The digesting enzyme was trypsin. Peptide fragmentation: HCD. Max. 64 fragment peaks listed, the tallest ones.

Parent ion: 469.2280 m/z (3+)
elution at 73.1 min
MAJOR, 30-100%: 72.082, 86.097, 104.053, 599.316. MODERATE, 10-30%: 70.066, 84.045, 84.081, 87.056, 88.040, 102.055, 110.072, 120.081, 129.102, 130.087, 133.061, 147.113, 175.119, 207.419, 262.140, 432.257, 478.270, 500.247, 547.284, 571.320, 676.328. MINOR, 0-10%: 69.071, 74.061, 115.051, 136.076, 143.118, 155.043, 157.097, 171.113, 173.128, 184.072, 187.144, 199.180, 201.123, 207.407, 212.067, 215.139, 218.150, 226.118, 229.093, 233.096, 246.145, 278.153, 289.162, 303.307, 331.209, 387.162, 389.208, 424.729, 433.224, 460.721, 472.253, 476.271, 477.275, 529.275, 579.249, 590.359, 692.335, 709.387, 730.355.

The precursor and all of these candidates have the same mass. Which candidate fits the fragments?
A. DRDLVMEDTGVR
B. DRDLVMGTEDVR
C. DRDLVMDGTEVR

A

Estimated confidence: very strong, 99%
Peak annotations: 72.08 is imm V; 74.06 is imm T; 84.05 is imm E-H2O; 86.10 is imm L/I; 88.04 is a1; 102.06 is imm E; 104.05 is imm M; 129.10 is int. GV-CO; 157.10 is int. GV; 175.12 is y1; 331.21 is y3; 387.16 is b3; 432.26 is y4; 472.25 is a4; 500.25 is b4; 529.28 is y5-H2O; 547.28 is y5; 571.32 is a5; 599.32 is b5; 676.33 is y6; 730.36 is b6